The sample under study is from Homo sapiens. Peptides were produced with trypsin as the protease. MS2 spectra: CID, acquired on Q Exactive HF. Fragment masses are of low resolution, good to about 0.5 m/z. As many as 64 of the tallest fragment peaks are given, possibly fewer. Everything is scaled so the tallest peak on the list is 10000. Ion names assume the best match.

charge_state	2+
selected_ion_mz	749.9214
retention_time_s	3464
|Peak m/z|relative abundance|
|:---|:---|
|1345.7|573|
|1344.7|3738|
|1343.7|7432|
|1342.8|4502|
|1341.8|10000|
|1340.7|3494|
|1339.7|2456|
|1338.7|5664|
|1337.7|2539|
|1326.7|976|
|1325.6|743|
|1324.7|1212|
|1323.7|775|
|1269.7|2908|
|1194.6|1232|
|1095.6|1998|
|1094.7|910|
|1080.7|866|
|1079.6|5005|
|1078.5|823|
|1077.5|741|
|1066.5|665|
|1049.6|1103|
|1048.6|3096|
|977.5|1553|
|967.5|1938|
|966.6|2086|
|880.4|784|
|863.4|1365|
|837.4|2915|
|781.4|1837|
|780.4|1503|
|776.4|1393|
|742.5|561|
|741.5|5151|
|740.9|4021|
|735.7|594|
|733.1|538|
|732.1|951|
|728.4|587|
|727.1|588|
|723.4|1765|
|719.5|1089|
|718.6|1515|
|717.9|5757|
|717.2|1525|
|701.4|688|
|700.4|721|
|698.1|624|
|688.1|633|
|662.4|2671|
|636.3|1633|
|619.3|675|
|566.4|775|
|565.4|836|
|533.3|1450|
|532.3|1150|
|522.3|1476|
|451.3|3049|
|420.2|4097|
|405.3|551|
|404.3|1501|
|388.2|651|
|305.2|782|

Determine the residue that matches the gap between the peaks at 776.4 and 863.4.
Peak-to-peak difference 87.0; matches serine (S), residue mass 87.0.

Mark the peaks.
{"451.3": "y1", "522.3": "y2", "636.3": "y3", "723.4": "y4", "837.4": "y5", "966.6": "y6", "1079.6": "y7", "420.2": "b1", "533.3": "b2", "662.4": "b3", "776.4": "b4", "863.4": "b5", "977.5": "b6", "1048.6": "b7", "619.3": "y3-NH3", "740.9": "precursor-H2O^2", "1049.6": "b7 M+1", "1080.7": "y7 M+1"}

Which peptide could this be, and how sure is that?
[TMTpro]-DLENSNAK[TMTpro]
Reliability: very high, 99%
Not ruled out: -

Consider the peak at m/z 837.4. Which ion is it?
The peak at m/z 837.4 is assigned to y5, which represents the last 5 residues (NSNAK), charge 1+.

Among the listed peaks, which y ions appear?
y1, y2, y3, y4, y5, y6 and y7.

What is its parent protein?
Centromere-associated protein E (CENPE, Q02224), residues 1810 to 1817.